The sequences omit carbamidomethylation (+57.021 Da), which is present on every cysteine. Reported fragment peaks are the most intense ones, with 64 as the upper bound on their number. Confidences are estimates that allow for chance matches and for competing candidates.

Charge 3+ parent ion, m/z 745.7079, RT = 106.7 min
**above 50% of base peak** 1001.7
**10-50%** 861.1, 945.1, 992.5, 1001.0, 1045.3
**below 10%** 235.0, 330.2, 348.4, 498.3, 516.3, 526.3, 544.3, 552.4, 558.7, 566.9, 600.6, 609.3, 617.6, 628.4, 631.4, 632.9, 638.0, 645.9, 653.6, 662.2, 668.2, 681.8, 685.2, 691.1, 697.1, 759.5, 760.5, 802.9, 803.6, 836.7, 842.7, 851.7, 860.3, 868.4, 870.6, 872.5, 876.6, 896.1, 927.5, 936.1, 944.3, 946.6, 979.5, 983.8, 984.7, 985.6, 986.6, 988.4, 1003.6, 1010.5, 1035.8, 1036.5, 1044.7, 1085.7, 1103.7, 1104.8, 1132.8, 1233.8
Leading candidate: SEWNKLNLFTGWKDPALSE [0.99]
Elemental formula: C103H151N25O31
Theoretical neutral mass: 2234.1008 Da
Mass error: +0.5 ppm
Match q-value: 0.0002
Species: Schizosaccharomyces pombe
Order not shown by the fragments: S1-L8, T10-G11, P15-S18
Interpreted peaks: 516.3 = y_5, 566.9 = b_9^2, 631.4 = y_6, 645.9 = b_11^2, 759.5 = y_7, 760.5 = y_7 M+1, 802.9 = b_13^2, 985.6 = b_8, 986.6 = b_8 M+1, 1001.0 = b_17^2 or y_17-18^2, 1044.7 = b_18^2, 1103.7 = y_10, 1104.8 = y_10 M+1, 1132.8 = b_9

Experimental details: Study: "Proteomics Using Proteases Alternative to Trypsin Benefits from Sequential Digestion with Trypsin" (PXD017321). The biological material was derived from Schizosaccharomyces pombe OY26. Experimental condition: strain: oy26; material: whole cell lysate; extract: in-gel digest with GluC. Peptides were produced with Glu-C as the protease. The instrument was LTQ Orbitrap Elite, and the fragmentation method was CID. Fragment masses are of low resolution, good to about 0.5 m/z.